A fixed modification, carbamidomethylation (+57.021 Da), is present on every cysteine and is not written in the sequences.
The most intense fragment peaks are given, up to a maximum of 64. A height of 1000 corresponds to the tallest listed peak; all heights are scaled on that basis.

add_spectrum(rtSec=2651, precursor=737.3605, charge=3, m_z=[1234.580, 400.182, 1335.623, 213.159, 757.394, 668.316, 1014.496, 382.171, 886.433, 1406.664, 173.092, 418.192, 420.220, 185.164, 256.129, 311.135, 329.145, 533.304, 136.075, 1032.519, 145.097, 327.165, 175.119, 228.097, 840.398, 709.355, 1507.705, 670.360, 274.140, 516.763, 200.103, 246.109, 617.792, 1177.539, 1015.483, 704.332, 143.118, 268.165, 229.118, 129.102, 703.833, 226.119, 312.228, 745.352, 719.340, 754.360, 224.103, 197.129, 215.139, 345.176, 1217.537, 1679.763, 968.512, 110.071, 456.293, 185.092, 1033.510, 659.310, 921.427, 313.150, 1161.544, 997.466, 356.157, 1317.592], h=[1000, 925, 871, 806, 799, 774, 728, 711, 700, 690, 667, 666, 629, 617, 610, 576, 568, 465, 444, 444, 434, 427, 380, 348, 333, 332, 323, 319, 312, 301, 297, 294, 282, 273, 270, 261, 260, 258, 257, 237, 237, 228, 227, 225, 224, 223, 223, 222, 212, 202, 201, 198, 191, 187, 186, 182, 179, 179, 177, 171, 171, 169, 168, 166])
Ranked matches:
#1 SGTTAITATATGYQESHLSSAR (99%)
PTMs: none | Molecular formula: C91H148N28O36 | Calculated monoisotopic mass: 2209.0611 Da | Mass error: -0.6 ppm | Explained intensity: 65% | Protein: Nuclear pore membrane glycoprotein 210 (NUP210, Q8TEM1) | Organism: Homo sapiens
Ions assigned:
110.071,immonium H
136.075,immonium Y
145.097,int TA-CO
173.092,int TA
175.119,y1+
197.129,int IT-H2O
215.139,int IT
228.097,b3-H2O+
246.109,b3+
256.129,int TTA-H2O
274.140,int TTA
329.145,b4-H2O+
345.176,int TATA
400.182,b5-H2O+
418.192,b5+
420.220,y4+
533.304,y5+
617.792,y11++
659.310,y12-H2O++
668.316,y12++
670.360,y6+
703.833,y13++
704.332,y13++ M+1
745.352,y14-H2O++
754.360,y14++
757.394,y7+
840.398,y16++
886.433,y8+
997.466,y9-NH3+
1014.496,y9+
1033.510,b12+
1217.537,y11-NH3+
1234.580,y11+
1335.623,y12+
1406.664,y13+
1507.705,y14+

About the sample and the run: Species sampled: Homo sapiens. Sample details: clinical group: histologically normal; time: adult; material: B cells; extract: basic reversed-phase peptide fractionation; method: basic reversed-phase fractionation, LTQ Orbitrap Elite; fraction: 04. MS2 fragmentation method: HCD.